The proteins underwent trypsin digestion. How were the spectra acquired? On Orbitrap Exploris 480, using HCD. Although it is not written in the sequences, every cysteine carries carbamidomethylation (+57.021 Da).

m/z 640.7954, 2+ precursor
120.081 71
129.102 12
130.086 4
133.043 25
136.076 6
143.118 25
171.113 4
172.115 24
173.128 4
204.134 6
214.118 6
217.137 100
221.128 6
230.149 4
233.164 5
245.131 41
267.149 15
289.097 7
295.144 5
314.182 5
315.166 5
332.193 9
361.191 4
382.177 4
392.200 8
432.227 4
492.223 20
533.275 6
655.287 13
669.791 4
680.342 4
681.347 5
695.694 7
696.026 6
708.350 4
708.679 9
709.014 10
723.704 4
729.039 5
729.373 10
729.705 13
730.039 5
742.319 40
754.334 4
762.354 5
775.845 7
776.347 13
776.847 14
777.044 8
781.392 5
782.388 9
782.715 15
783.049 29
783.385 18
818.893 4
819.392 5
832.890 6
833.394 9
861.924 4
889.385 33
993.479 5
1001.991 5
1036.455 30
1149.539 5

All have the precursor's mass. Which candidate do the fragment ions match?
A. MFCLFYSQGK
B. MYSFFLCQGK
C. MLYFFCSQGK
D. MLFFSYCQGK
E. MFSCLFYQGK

Pick D, MLFFSYCQGK. Series b and y, matched ions: 3 for A, 4 for B, 5 for C, 10 for D and 3 for E.

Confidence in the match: 99%
Marked peaks: 120.081 immonium F, 129.102 y1-H2O, 130.086 y1-NH3, 133.043 immonium C(cam), 136.076 immonium Y, 204.134 y2, 217.137 a2, 245.131 b2, 267.149 int(FF-CO), 289.097 int(CQ), 295.144 int(FF), 314.182 y3-H2O, 315.166 y3-NH3, 332.193 y3, 382.177 int(FFS), 392.200 b3, 492.223 y4, 655.287 y5, 742.319 y6, 889.385 y7, 1036.455 y8, 1149.539 y9